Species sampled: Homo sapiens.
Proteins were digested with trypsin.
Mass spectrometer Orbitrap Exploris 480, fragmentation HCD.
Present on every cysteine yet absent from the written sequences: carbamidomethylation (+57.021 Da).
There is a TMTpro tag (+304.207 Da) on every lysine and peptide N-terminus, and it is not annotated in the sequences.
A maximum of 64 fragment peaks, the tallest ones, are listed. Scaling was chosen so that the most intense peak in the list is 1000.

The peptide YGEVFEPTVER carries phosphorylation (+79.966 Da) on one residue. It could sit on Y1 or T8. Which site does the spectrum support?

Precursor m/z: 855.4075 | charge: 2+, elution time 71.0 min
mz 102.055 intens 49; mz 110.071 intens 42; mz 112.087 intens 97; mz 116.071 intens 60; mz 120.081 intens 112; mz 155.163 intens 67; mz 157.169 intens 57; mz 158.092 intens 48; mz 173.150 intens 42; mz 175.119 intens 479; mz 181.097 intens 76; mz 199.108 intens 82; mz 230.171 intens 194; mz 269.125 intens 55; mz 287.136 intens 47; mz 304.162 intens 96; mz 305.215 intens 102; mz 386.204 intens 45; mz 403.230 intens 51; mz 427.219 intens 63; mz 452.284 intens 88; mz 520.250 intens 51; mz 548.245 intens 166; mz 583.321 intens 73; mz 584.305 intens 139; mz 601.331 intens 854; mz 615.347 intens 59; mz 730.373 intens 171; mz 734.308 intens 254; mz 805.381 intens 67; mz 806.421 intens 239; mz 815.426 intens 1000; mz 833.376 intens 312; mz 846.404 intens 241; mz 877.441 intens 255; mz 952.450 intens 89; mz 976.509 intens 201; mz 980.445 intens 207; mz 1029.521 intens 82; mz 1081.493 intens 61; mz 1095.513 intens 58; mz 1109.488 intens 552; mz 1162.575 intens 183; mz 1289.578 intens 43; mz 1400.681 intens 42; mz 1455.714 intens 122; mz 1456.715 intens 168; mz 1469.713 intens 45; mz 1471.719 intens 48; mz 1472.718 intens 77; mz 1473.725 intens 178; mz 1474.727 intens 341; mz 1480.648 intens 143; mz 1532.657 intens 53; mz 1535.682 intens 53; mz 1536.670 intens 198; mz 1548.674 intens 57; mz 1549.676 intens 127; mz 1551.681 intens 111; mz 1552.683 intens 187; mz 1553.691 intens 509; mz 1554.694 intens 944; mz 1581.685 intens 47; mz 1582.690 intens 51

Y1 fits y5 at 601.331, b4 at 833.376 and b6 at 1109.488; the alternative, T8, fails to. The peptide is Y[+79.9663]GEVFEPTVER, with the modification on Y1.

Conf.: 0.99
Peak assignments: imm(E) at 102.055; imm(R-17) at 112.087; imm(F) at 120.081; y1-17 at 158.092; y1 at 175.119; int. PT-18 at 181.097; int. PT at 199.108; y2-17 at 287.136; y2 at 304.162; tag ion at 305.215; y3-17 at 386.204; y3 at 403.230; int. EPTV at 427.219; a1 at 520.250; b1 at 548.245; y5-18 at 583.321; y5-17 at 584.305; y5 at 601.331; y6 at 730.373; b3 at 734.308; a4 at 805.381; parent-98^2+ at 806.421; b4 at 833.376; parent-18^2+ at 846.404; y7 at 877.441; a5 at 952.450; y8 at 976.509; b5 at 980.445; a6 at 1081.493; b6 at 1109.488; y10 at 1162.575; b8-18 at 1289.578